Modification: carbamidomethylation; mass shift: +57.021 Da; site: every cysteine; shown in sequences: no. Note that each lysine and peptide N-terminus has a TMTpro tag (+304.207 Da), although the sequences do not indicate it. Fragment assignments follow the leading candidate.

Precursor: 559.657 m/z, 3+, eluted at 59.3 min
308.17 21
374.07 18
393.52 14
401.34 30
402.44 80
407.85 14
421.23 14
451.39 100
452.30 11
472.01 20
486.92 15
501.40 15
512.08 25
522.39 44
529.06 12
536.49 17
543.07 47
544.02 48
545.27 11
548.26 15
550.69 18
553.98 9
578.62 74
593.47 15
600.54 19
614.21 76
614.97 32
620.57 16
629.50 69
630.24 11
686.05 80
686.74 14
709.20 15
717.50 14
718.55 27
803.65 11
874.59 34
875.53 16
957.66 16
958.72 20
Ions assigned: 451.39 [y1 +K]; 522.39 [y2 +A]; 593.47 [y3 +A]; 803.65 [y5 +PL]; 402.44 [y5++]; 548.26 [y7++ +YQ]; 629.50 [y8++ +Y]; 874.59 [b4]; 543.07 [b6++ +PL]; 578.62 [b7++ +A]; 614.21 [b8++ +A]; 718.55 [a3]; 553.98 [precursor-H2O+++]; 452.30 [y1 13C]; 875.53 [b4 13C]
Peptide matches:
  DYYQPLAAK [0.99]
Theoretical neutral mass: 1675.9431 Da; Matched intensity: 54%; Bond coverage: 6 of 8; Source protein: GEM-interacting protein (GMIP, Q9P107); Protein positions: 176-184; Species: Homo sapiens; Precursor neutral mass: 1675.949 Da

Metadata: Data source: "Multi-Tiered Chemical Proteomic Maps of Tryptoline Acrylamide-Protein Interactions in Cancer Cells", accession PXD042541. Sample organism: Homo sapiens. Sample conditions: strain: Ramos; material: cells. Protease: trypsin. MS/MS fragmentation: CID. Fragment m/z values are accurate only to about 0.5.